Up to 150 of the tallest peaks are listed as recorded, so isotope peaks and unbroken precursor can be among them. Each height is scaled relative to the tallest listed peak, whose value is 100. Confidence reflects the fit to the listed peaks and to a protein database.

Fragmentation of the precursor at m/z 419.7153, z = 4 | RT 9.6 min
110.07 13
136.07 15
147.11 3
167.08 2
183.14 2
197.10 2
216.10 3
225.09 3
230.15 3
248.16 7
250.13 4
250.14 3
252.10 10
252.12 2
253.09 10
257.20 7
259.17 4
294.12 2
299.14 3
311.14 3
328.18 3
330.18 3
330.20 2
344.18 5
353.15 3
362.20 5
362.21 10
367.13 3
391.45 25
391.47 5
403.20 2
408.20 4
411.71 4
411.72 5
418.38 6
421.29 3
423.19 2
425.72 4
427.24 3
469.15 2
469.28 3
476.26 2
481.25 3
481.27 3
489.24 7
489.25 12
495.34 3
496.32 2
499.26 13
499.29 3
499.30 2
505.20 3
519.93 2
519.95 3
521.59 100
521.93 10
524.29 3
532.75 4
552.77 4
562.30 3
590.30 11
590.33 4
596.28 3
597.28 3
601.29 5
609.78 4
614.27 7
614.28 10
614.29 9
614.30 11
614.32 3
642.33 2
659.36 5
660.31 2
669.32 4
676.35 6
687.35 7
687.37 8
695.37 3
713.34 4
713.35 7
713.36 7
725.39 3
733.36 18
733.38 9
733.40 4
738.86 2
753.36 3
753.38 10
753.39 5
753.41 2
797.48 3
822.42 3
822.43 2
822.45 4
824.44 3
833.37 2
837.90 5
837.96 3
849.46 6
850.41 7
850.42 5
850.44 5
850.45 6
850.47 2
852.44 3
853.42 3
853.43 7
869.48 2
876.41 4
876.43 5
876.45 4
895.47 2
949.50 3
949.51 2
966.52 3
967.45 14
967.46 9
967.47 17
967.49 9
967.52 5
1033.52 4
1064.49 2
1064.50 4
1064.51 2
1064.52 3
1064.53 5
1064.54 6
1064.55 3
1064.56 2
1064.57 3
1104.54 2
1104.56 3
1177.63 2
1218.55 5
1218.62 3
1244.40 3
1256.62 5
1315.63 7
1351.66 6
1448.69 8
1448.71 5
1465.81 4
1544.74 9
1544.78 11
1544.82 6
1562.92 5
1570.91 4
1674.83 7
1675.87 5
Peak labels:
- y1, 147.11
- y2, 248.16
- y3, 362.21
- y4, 499.26
- y4^2, 250.13
- y5, 614.29
- y6, 713.36
- y7, 876.43
- y11, 1351.66
- y11^2, 676.35
- y12^2, 733.36
- y12^3, 489.25
- y13^3, 521.59
- y13^4, 391.45
- b10, 1177.63
- y2-H2O, 230.15
- y3-H2O, 344.18
- y4-H2O, 481.25
- y5-H2O, 596.28
- y5-NH3, 597.28
- y5-NH3^2, 299.14
- y6-H2O, 695.37
- y12-NH3, 1448.69
- y13-H2O, 1544.74
- precursor, 1675.87
- int. NGR, 328.18
- int. DHN, 367.13
- int. NGRV, 427.24
- int. GRVY, 476.26
- int. PNGRV, 524.29
- int. PNGRVY, 687.35
- H immonium, 110.07
- Y immonium, 136.07
- y13^3 13C, 521.93
Candidate peptides: {"LPNGRVYYVDHNTK": "99%"}
Mods: none
Precursor error: -9.4 ppm
Backbone bonds with an ion: 10 of 13
From protein: NEDD4-like E3 ubiquitin-protein ligase WWP2 (WWP2, O00308)
Measured neutral mass: 1674.832 Da
Residues whose order the peaks leave open: G4-Y7

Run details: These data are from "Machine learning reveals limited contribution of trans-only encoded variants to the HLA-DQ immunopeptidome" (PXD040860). In terms of species, the sample is from Homo sapiens. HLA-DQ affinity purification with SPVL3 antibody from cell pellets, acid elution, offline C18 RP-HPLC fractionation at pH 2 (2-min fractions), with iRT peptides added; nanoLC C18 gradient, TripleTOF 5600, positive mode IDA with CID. Conditions of this sample: run type: fraction series; strain: IHW09004; material: HLA-homozygous B lymphoblastoid cells; medium: RPMI with 15% fetal bovine serum and sodium pyruvate; extract: HLA-DQ-bound peptides (SPVL3 antibody affinity eluate); fraction: RP-HPLC fraction 17. Sample preparation did not include digestion with a protease. The mass spectrometer was TripleTOF 5600.